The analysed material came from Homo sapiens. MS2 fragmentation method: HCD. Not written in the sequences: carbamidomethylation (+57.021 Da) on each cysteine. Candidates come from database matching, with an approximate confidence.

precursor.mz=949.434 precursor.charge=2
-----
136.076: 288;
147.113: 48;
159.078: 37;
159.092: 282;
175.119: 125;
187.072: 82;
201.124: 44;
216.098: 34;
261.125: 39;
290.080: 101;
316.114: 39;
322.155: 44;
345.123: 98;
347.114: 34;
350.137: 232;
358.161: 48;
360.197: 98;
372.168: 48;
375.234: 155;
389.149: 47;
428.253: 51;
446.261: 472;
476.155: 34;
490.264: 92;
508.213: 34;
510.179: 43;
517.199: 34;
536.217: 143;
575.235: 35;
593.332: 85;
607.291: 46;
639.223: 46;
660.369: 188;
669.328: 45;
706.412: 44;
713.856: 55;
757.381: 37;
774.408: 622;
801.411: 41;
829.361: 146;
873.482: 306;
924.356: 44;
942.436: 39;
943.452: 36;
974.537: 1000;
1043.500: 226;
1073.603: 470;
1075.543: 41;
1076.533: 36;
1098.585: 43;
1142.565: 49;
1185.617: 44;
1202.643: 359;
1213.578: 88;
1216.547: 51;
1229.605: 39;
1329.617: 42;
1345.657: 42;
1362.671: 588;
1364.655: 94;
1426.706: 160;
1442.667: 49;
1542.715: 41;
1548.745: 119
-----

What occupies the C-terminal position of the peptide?
R, arginine.

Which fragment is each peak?
y_9 = 974.537; y_7 = 774.408; y_12 = 1362.671; y_10 = 1073.603; y_11 = 1202.643; y_8 = 873.482; Y immonium = 136.076; W immonium = 159.092; b_3 = 350.137; y_6 = 660.369; y_3 = 375.234; b_4 = 536.217; y_1 = 175.119; y_13 = 1548.745; int(CE) = 290.080; y_4 = 490.264; b_2 = 187.072; int(CEV) = 389.149; int(EYWC) = 639.223; b_7 = 924.356; int(VT) = 201.124; y_11-NH3 = 1185.617; int(YWC) = 510.179; y_12-NH3 = 1345.657; y_7-NH3 = 757.381; a_2 = 159.078

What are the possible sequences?
#1 GEYWCEVTVNGLDTVR, 0.90

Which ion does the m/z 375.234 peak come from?
You are looking at y_3 at m/z 375.234, which corresponds to the last 3 residues (TVR), charge 1+.

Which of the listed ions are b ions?
b2, b3, b4 and b7.

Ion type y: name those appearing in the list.
y1, y3, y4, y6, y7, y8, y9, y10, y11, y12 and y13.